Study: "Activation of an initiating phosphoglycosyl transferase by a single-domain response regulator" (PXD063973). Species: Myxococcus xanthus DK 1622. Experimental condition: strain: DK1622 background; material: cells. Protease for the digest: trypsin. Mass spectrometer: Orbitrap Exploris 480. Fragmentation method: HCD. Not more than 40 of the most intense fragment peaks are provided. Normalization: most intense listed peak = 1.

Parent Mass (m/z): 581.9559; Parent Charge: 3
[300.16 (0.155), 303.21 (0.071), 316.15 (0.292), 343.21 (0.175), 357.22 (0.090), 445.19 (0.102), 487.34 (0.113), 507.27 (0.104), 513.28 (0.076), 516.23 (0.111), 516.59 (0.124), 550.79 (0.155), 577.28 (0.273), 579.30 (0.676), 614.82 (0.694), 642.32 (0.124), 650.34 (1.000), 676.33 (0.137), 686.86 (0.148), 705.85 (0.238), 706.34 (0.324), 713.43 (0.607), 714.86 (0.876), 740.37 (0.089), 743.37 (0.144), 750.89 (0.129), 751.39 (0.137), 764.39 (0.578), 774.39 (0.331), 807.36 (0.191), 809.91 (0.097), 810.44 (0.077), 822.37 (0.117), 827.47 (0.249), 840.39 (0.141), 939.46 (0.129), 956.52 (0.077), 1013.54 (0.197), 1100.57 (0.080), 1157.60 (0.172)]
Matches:
1. SEVEAAGSGENPEALRK: 0.99
Chemical formula: C71H118N22O29
Calculated mass: 1742.8435 Da
Error: +1.4 ppm
Share of listed intensity explained: 73%
Bond coverage: 12 of 16
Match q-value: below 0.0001
Source protein: Serine/threonine protein kinase (MXAN_6570, Q1CY31)
Taxon: Myxococcus xanthus
Marked peaks: int(VEA) = 300.16, y2 = 303.21, b3 = 316.15, y6 2+ = 357.22, b4 = 445.19, y4 = 487.34, y9 2+ = 507.27, b5 = 516.23, y10 2+ = 550.79, y11 2+ = 579.30, y12 2+ = 614.82, y13 2+ = 650.34, y14-H2O 2+ = 705.85, y14-NH3 2+ = 706.34, y6 = 713.43, y14 2+ = 714.86, y15 2+ = 764.39, y7 = 827.47, y8 = 956.52, y9 = 1013.54, y10 = 1100.57, y11 = 1157.60